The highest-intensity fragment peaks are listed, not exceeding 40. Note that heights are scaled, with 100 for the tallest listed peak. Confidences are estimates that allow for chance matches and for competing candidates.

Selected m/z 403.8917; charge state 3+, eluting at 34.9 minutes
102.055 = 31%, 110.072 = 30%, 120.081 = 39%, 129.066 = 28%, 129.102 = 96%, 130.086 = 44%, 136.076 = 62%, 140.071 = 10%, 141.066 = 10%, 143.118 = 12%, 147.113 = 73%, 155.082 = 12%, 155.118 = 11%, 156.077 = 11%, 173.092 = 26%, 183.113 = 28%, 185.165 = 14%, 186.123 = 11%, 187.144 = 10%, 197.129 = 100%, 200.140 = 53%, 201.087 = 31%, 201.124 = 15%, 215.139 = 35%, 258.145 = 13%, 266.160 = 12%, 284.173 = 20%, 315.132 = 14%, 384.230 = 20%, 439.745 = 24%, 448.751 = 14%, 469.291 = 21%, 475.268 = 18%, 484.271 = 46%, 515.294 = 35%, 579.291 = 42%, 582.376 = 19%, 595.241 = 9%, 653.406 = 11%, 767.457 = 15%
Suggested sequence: EIAENALGKHK, 0.99
Molecular formula: C52H88N16O17 | Explained intensity: 48% | Source protein: Heterogeneous nuclear ribonucleoprotein H3 (HNRNPH3, P31942) | Protein positions: 68-78 | Organism: Homo sapiens
Explained peaks: a1 at 102.055; imm(H) at 110.072; y1-H2O at 129.102; y1-NH3 at 130.086; y1 at 147.113; a2 at 215.139; y2-H2O at 266.160; y2 at 284.173; internal AEN at 315.132; y7++ at 384.230; y8-H2O++ at 439.745; y8++ at 448.751; y4 at 469.291; y9-H2O++ at 475.268; y9++ at 484.271; y5 at 582.376; y6 at 653.406; y7 at 767.457

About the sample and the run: Sample organism: Homo sapiens. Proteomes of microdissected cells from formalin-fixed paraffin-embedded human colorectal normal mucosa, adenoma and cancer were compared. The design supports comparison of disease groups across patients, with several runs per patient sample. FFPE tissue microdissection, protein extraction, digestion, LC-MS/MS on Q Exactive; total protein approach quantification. Sample details: material: colorectal tissue, microdissected cells (FFPE); clinical group: adenoma. The proteins underwent trypsin digestion. Tandem mass spectra were obtained by HCD.